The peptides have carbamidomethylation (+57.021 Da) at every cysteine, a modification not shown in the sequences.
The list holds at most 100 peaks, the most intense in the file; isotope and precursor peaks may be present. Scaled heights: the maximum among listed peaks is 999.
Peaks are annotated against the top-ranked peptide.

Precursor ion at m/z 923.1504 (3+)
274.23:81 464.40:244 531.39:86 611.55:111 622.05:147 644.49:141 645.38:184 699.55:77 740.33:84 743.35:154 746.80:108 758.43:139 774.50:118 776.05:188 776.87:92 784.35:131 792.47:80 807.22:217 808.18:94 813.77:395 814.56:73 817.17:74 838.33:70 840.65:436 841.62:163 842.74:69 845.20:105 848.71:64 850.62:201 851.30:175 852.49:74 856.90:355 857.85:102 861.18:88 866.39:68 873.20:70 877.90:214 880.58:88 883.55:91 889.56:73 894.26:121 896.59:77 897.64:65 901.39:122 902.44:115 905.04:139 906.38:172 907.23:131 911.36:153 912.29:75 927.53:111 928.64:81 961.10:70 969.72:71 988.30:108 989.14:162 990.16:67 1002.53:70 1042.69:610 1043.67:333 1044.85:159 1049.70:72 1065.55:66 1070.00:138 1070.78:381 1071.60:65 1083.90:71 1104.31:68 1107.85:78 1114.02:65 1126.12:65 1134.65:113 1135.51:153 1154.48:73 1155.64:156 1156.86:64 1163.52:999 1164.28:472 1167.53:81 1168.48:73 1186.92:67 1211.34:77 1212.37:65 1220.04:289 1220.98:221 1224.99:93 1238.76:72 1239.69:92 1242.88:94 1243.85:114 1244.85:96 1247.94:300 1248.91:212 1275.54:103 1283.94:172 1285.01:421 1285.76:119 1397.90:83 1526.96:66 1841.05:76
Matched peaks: 274.23: y2; 531.39: y4; 644.49: y5; 840.65: y7; 927.53: y8; 464.40: y8^2+; 1042.69: y9; 1155.64: y10; 1242.88: y11; 622.05: y11^2+; 851.30: y15^2+; 1070.00: y18^2+; 1134.65: y19^2+; 1163.52: y20^2+; 776.05: y20^3+; 1220.04: y21^2+; 813.77: y21^3+; 856.90: y22^3+; 792.47: b7; 807.22: b14^2+; 1841.05: b16; 1247.94: b22^2+; 774.50: b7-H2O; 1049.70: b9-H2O; 1238.76: b22-H2O^2+; 743.35: y13^2+ or y6; 841.62: y7 M+1; 928.64: y8 M+1; 1043.67: y9 M+1
Ranking:
1. SLELGEYFKSELESIDSPVIKEVR - confident
PTMs: none | Elemental formula: C124H199N29O42 | Mass error: -1.2 ppm | Bond coverage: 15 of 23 | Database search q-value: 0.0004 | From protein: Ornithine aminotransferase (rocD, P38021) | Organism: Bacillus subtilis

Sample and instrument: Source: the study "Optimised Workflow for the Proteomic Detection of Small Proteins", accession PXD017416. In terms of species, the sample is from Bacillus subtilis subsp. subtilis str. 168. Sample details: strain: 168 trp+; material: cells (intracellular proteins); extract: Arg-C digest; method: LTQ Orbitrap Elite, CID. Peptides were fragmented with CID. MS2 resolution: low (0.5 m/z tolerance).